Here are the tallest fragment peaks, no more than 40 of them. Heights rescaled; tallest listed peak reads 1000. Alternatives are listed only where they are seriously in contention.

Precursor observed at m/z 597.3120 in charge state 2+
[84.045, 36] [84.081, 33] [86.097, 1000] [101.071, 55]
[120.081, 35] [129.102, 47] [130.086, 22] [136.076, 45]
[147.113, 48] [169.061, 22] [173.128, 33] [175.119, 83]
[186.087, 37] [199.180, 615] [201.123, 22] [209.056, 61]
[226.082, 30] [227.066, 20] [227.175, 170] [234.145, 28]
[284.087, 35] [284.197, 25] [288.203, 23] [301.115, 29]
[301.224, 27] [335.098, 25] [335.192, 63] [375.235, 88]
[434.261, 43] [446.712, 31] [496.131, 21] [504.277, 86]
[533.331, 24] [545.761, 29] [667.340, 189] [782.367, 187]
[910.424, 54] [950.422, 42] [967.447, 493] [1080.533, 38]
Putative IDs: {"LLGQDYESLR": "almost certain"}
Mods: none; Elemental formula: C52H84N14O18; Monoisotopic mass: 1192.6088 Da; Precursor mass error: +0.5 ppm; Explained intensity: 85%; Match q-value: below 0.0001; Source protein: Calpain-1 catalytic subunit (capn1, A0A8C4HFM4); Location: 33-42; Taxon: Dicentrarchus labrax; Measured neutral mass: 1192.609 Da; Order taken from the database: none
Ions assigned: 84.045 [immonium E-H2O], 86.097 [immonium L/I], 101.071 [immonium Q], 136.076 [immonium Y], 173.128 [int. SL-CO], 175.119 [y1], 186.087 [int. GQ], 199.180 [a2], 201.123 [int. SL], 227.175 [b2], 284.197 [b3], 288.203 [y2], 301.115 [int. GQD], 375.235 [y3], 446.712 [y7-H2O^2], 504.277 [y4], 667.340 [y5], 782.367 [y6], 910.424 [y7], 950.422 [y8-NH3], 967.447 [y8], 1080.533 [y9]

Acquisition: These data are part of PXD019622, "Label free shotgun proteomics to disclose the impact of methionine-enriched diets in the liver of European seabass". Sample: Dicentrarchus labrax. The sample: material: liver; time: 85 days of feeding. Protein cleavage by trypsin. The mass spectrometer used for acquisition was Q Exactive.